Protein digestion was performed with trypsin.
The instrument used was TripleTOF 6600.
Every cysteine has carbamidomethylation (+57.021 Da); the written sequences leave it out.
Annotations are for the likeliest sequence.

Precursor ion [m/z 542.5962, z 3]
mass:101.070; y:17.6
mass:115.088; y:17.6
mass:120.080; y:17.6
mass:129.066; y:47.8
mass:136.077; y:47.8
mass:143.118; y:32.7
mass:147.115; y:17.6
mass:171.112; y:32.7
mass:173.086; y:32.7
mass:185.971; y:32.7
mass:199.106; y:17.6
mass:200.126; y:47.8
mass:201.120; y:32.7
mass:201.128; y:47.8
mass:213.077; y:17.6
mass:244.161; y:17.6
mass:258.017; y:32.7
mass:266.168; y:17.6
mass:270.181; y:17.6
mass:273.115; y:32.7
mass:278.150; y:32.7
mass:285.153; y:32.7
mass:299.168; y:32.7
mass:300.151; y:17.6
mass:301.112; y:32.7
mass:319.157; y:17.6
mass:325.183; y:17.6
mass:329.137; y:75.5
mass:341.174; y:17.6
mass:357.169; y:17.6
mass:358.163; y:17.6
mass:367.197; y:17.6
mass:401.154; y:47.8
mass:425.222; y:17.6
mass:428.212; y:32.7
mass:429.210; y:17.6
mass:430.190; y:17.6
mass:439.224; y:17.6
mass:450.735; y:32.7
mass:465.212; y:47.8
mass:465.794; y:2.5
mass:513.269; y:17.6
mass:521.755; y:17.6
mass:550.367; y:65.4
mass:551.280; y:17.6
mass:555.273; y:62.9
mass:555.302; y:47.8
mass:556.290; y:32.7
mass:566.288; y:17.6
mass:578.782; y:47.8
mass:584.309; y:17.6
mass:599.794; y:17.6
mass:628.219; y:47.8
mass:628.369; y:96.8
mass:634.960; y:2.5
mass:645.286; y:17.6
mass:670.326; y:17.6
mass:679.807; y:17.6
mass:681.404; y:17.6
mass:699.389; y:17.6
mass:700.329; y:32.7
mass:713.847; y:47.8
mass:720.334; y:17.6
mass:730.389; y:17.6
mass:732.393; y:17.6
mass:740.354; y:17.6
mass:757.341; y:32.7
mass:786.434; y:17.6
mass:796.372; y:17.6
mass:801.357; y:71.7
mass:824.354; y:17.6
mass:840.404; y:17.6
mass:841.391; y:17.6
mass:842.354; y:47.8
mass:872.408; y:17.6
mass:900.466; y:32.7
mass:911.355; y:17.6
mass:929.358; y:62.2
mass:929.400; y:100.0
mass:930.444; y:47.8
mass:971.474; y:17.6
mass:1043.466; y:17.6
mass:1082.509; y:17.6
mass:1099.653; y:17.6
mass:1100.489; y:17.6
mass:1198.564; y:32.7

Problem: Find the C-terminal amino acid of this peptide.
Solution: That is lysine (K).

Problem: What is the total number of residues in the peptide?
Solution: Its length is 17 residues.

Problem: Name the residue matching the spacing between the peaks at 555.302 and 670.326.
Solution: The spacing comes out at 115.024. That corresponds to aspartate (D), residue mass 115.027.

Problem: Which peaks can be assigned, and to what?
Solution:
- 147.115: y1
- 555.302: y5
- 278.150: y5^2+
- 670.326: y6
- 842.354: y8
- 929.400: y9
- 465.212: y9^2+
- 521.755: y10^2+
- 1198.564: y12
- 599.794: y12^2+
- 713.847: y14^2+
- 129.066: b2
- 329.137: b4
- 428.212: b5
- 584.309: b7
- 740.354: b16^2+
- 266.168: y2-H2O
- 824.354: y8-H2O
- 911.355: y9-H2O
- 1082.509: y11-NH3
- 566.288: b7-H2O
- 101.070: a2
- 270.181: VGI internal
- 429.210: b5 iso1

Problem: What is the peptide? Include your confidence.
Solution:
* AGAQ(+0.98)VVGISGDDPSSHK - 0.98

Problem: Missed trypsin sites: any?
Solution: There are none.

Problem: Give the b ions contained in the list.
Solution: b2, b4, b5, b7 and b16.

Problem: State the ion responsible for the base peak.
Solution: The m/z 929.400 peak is y9, meaning the last 9 residues (SGDDPSSHK), charge 1+.